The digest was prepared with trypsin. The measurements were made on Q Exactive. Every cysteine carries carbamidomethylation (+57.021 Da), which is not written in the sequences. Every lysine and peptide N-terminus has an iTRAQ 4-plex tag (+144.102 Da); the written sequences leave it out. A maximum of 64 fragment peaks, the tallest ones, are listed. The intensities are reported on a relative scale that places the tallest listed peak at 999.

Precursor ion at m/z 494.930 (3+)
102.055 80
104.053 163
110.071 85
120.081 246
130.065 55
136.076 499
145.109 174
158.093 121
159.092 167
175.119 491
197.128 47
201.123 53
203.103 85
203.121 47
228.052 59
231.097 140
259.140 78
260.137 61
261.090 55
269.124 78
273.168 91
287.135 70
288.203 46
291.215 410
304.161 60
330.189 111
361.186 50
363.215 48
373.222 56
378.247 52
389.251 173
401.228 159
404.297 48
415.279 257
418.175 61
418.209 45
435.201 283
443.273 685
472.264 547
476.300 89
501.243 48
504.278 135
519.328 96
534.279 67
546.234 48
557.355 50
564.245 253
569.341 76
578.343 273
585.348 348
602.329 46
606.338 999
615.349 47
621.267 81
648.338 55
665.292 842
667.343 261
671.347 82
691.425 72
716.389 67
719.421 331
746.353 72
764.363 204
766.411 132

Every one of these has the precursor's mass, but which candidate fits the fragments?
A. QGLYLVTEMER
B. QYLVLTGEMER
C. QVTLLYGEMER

Option A.

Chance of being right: 99%
Peak assignments:
  102.055 E immonium
  104.053 M immonium
  136.076 Y immonium
  145.109 whole tag
  158.093 y1-17
  175.119 y1
  201.123 int(VT)
  203.103 int(TE-28)
  231.097 int(TE)
  261.090 int(EM)
  273.168 b1
  287.135 y2-17
  304.161 y2
  330.189 b2
  415.279 a3
  418.175 y3-17
  435.201 y3
  443.273 b3
  546.234 y4-18
  564.245 y4
  578.343 a4
  606.338 b4
  665.292 y5
  691.425 a5
  719.421 b5
  746.353 y6-18
  764.363 y6